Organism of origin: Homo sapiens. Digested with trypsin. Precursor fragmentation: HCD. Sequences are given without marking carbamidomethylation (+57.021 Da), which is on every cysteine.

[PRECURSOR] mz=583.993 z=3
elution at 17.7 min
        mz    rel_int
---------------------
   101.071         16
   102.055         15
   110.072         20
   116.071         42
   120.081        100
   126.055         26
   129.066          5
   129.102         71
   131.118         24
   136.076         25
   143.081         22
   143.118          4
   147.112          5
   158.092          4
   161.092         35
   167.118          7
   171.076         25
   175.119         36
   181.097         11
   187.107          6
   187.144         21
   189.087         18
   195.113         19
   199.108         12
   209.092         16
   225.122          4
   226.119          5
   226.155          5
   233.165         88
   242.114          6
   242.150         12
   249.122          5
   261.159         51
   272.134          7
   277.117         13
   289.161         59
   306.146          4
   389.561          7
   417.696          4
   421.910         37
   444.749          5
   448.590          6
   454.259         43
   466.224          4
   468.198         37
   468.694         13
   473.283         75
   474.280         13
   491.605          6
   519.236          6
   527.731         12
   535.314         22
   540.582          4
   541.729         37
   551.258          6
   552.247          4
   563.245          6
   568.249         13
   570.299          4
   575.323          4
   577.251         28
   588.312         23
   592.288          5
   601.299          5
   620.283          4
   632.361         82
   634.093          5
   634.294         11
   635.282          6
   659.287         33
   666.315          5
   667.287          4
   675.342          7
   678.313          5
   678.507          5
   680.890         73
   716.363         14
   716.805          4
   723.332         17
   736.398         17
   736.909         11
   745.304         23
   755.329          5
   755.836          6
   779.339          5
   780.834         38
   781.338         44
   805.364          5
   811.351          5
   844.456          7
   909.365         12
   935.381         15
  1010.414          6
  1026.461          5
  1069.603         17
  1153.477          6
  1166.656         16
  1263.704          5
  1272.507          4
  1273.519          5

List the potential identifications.
IFEPPPPKKQN[Deamidated]GAIGR
Confidence: near certain, 99%
Close rivals: none in contention

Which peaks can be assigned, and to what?
175.119	y1
473.283	y5
588.312	y6
716.363	y7
844.456	y8
1069.603	y10
535.314	y10++
1166.656	y11
1263.704	y12
632.361	y12++
680.890	y13++
454.259	y13+++
261.159	b2
158.092	y1-NH3
575.323	y11-NH3++
736.398	y14-H2O++
736.909	y14-NH3++
444.749	b8-H2O++
233.165	a2
242.150	internal GAI
101.071	imm Q
102.055	imm E
120.081	imm F